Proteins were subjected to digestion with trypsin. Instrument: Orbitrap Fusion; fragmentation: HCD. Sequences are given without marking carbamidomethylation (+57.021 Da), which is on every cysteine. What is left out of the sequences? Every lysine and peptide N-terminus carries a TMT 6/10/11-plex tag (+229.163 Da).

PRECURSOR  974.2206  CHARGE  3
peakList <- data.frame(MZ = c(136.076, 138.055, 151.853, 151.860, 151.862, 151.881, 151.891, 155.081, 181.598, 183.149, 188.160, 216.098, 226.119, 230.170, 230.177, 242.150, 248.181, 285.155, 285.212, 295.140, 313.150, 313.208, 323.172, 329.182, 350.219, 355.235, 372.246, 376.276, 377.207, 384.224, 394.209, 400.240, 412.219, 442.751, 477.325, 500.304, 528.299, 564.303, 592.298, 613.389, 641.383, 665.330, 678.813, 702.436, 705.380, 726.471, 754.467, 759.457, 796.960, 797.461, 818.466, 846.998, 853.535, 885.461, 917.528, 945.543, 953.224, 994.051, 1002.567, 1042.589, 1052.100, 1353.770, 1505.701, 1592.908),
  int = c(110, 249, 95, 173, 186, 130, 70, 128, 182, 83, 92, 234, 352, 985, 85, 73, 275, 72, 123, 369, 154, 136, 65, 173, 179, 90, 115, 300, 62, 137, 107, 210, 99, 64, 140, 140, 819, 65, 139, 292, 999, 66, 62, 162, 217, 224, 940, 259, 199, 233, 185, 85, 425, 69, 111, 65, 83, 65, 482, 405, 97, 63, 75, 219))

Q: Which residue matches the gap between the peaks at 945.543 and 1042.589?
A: A gap of 97.046 fits proline (P), residue mass 97.053.

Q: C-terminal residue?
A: Lysine [K].

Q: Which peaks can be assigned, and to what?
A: 376.276 = y1 | 477.325 = y2 | 702.436 = y4 | 759.457 = y5 | 945.543 = y6 | 1042.589 = y7 | 1592.908 = y12 | 796.960 = y12++ | 1002.567 = y17++ | 1052.100 = y18++ | 377.207 = b1 | 592.298 = b3 | 705.380 = b4 | 818.466 = b5 | 917.528 = b6 | 994.051 = y17-NH3++ | 400.240 = b2-CH4SO | 528.299 = b3-CH4SO | 641.383 = b4-CH4SO | 754.467 = b5-CH4SO | 853.535 = b6-CH4SO | 564.303 = a3 | 216.098 = int. GAS | 226.119 = int. PGA | 313.150 = int. PGAS | 329.182 = int. SQL | 355.235 = int. QLL | 412.219 = int. PGASV | 230.170 = cleaved tag | 797.461 = y12++ 13C

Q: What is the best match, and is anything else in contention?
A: M(ox)SQLLVPGASVPSPLRPWGPQTK - very high

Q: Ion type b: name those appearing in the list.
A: b1, b3, b4, b5 and b6.

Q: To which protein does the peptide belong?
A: Synapsin-3 (Syn3, O70441), residues 392 to 414.